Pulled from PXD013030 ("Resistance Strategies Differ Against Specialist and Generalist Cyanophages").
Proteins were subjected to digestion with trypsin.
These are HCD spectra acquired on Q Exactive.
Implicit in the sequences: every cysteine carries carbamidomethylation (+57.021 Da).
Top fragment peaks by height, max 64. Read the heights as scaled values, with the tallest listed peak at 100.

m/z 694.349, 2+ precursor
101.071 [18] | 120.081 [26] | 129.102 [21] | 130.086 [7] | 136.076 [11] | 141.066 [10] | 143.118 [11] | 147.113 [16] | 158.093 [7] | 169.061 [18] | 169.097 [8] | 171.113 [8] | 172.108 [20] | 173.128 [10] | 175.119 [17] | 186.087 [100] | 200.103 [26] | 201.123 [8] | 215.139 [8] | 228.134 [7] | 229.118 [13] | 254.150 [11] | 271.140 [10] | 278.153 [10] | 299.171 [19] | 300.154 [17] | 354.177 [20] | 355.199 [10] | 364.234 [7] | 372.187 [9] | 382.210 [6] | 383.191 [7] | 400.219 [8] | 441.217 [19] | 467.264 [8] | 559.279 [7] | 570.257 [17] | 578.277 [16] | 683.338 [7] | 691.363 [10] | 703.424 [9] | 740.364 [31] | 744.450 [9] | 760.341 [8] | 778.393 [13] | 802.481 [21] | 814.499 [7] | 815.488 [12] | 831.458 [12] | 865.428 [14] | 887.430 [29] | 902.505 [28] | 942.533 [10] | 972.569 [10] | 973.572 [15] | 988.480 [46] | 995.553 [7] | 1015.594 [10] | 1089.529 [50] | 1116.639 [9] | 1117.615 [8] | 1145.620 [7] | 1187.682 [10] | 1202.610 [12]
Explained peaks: {"F immonium": 120.081, "y1-H2O": 129.102, "y1-NH3": 130.086, "Y immonium": 136.076, "int GI-CO": 143.118, "y1": 147.113, "a2": 158.093, "b2-NH3": 169.061, "int GI": 171.113, "b2": 186.087, "int LT": 215.139, "int NL": 228.134, "y2": 278.153, "b3": 299.171, "int GIE": 300.154, "b4-H2O": 382.210, "b4-NH3": 383.191, "b4": 400.219, "y3": 441.217, "y4": 570.257, "y5": 683.338, "y6": 740.364, "y7": 887.430, "y8": 988.480, "y9": 1089.529, "y10": 1202.610}
First choice: ANLTTFGIEYMK - high
Modifications: none | Intensity explained: 53% | Bonds covered: 10 of 11 | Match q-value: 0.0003 | Precursor neutral mass: 1386.683 Da